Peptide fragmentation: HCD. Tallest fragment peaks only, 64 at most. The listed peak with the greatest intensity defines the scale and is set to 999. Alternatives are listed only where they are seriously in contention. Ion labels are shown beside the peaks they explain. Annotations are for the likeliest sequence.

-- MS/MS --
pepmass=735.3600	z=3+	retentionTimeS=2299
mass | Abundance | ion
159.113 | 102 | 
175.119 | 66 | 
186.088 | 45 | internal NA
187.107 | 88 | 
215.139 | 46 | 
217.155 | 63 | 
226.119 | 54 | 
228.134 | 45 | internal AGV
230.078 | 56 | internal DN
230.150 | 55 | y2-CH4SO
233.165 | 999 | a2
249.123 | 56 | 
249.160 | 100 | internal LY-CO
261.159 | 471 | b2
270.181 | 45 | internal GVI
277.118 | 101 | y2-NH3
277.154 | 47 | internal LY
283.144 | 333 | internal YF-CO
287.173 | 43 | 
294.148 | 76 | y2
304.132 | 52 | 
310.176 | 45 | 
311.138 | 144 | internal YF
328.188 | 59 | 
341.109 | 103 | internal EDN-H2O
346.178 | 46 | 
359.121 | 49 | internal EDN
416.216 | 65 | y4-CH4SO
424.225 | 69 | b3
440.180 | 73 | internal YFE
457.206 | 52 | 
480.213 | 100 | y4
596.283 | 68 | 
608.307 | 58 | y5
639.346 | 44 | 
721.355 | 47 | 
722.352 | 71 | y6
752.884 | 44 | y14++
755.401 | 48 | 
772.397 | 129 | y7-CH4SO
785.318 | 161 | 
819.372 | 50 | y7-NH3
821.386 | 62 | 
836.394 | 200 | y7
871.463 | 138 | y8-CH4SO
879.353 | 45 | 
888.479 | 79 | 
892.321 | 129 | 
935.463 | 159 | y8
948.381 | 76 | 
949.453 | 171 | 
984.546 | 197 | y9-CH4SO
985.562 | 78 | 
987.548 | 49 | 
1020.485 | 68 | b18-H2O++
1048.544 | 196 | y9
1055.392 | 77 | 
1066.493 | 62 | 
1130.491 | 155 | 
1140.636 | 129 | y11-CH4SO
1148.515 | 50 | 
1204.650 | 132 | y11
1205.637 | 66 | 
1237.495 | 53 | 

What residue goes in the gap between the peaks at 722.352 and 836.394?
Between the peaks lies a gap of 114.042, matching asparagine (N), for which the residue mass is 114.043.

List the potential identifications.
FLYFEDNAGVIVNNKGEM[Oxidation]K
Assignment confidence: 99%
Also possible: nothing close

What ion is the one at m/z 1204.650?
The annotation at m/z 1204.650 is y11, which stands for the last 11 residues (GVIVNNKGEMK), charge 1+.

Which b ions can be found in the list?
b2 and b3.